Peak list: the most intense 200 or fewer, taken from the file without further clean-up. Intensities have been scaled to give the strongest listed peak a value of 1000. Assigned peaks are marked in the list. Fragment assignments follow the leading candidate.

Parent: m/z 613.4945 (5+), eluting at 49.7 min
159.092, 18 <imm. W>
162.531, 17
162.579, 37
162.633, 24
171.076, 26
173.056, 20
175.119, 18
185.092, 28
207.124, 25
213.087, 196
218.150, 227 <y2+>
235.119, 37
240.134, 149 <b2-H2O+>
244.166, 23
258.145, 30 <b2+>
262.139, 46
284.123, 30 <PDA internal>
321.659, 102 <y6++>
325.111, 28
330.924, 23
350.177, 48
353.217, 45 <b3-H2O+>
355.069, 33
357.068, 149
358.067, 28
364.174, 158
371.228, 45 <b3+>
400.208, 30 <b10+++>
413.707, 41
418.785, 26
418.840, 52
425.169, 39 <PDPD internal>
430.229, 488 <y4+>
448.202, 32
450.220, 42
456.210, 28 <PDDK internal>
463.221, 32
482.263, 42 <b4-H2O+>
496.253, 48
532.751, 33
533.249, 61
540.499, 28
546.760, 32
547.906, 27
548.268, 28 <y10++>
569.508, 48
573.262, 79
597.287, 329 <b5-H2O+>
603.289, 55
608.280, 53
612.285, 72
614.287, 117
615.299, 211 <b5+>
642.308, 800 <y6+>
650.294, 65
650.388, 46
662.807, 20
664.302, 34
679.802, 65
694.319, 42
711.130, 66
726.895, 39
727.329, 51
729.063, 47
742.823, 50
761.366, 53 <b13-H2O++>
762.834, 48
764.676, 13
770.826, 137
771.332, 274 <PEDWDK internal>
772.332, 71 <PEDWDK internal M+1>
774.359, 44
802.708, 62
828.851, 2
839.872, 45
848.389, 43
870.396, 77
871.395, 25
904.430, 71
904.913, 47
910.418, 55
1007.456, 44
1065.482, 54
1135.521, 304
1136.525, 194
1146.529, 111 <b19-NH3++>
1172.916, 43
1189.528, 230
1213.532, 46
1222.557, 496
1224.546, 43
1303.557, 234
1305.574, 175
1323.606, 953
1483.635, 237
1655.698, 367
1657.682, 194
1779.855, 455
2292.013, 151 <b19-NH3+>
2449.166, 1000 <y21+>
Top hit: EKIEDPDDKKPEDWDKPENIPDPDAK (prob. 0.90)
Modifications: none; Elemental formula: C133H203N33O50; Explained intensity: 38%; Bonds covered: 8 of 25; Protein match: Calreticulin (LOC113069841, A0A6P6MQ24); Protein positions: 224-249; Measured neutral mass: 3062.436 Da; Stretches of unproven order: E1-K2, E4-D5, P6-K10, P11-K16, P17-I20, P21-D22, P23-D24, A25-K26

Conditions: Sampled organism(s): Carassius carassius. The digest was prepared with trypsin. Acquired on Q Exactive.